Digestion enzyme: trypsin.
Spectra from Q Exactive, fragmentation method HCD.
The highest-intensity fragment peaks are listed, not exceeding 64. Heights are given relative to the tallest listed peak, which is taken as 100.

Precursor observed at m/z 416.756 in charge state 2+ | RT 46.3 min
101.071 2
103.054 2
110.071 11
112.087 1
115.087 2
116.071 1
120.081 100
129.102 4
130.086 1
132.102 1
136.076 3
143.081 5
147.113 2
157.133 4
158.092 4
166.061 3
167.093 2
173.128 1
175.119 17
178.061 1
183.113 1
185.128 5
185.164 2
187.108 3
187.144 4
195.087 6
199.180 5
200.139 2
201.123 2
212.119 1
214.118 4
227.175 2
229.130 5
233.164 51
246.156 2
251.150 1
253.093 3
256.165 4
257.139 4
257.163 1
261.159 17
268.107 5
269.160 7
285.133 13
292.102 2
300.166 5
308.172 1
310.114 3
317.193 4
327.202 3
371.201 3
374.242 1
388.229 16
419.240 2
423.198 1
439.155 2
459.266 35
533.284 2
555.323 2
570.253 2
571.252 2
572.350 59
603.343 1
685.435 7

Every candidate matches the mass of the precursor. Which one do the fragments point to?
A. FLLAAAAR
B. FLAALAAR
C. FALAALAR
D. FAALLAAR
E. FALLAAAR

Pick A, FLLAAAAR. Per candidate, the matched b and y ions number 9 for A, 6 for B, 3 for C, 4 for D and 5 for E.

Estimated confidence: 0.99
Peak annotations:
  112.087 imm R-NH3
  115.087 internal-AA-CO
  120.081 imm F
  143.081 internal-AA
  157.133 internal-LA-CO
  158.092 y1-NH3
  175.119 y1
  185.128 internal-LA
  199.180 internal-LL-CO
  214.118 internal-AAA
  227.175 internal-LL
  229.130 y2-NH3
  233.164 a2
  246.156 y2
  256.165 internal-LAA
  261.159 b2
  300.166 y3-NH3
  317.193 y3
  327.202 internal-LAAA
  371.201 y4-NH3
  374.242 b3
  388.229 y4
  459.266 y5
  555.323 y6-NH3
  572.350 y6
  685.435 y7